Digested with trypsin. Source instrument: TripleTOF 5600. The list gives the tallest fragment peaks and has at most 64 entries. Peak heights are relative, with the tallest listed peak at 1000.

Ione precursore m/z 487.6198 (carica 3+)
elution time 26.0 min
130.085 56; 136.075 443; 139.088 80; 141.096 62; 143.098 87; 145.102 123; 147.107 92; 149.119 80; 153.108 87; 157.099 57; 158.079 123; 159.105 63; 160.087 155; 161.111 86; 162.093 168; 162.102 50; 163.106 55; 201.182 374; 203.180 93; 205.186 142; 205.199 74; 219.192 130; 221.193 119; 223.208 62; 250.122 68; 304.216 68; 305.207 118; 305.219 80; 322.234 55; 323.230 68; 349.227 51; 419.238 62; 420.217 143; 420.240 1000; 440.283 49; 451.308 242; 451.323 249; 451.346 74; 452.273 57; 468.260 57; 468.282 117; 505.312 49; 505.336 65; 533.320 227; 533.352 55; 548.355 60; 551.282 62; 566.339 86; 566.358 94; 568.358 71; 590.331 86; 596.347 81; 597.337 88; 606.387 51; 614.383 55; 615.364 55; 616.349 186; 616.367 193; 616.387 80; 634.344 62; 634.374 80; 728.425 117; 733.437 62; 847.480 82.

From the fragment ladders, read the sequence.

The 3+ precursor at m/z 487.6198 corresponds to a neutral mass of 1459.838 Da.

From a start of water plus a proton (19.018), the y ions read from the C-terminal end:
y1 451.323: +432.305 = K(+304.21)
y2 614.383: +163.060 = Y
y3 728.425: +114.042 = N
What is left from the last y ion to MH+: 732.42 = a gap, not read here

Beginning at a proton (1.007), read the b ions from the N-terminus:
b1 420.240: +419.233 = D with the terminal +304.21
b2 533.320: +113.080 = L/I
b3 634.374: +101.054 = T
b4 733.437: +99.063 = V
b5 847.480: +114.043 = N
Going from the last b ion to the whole peptide (MH+ minus water): 595.35 = a gap (could be K(+304.21) + Y, in either order)

The matched sequence, [iTRAQ8plex]-DLTVNYK[iTRAQ8plex], has a theoretical mass of 1459.850 Da. Caveat: nothing in these steps tells L from I.

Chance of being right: 99%
What each peak is:
m/z 136.075: imm(Y)
m/z 420.240: b1
m/z 451.323: y1
m/z 505.336: a2
m/z 533.320: b2
m/z 606.387: a3
m/z 614.383: y2
m/z 616.367: b3-H2O
m/z 634.374: b3
m/z 728.425: y3
m/z 733.437: b4
m/z 847.480: b5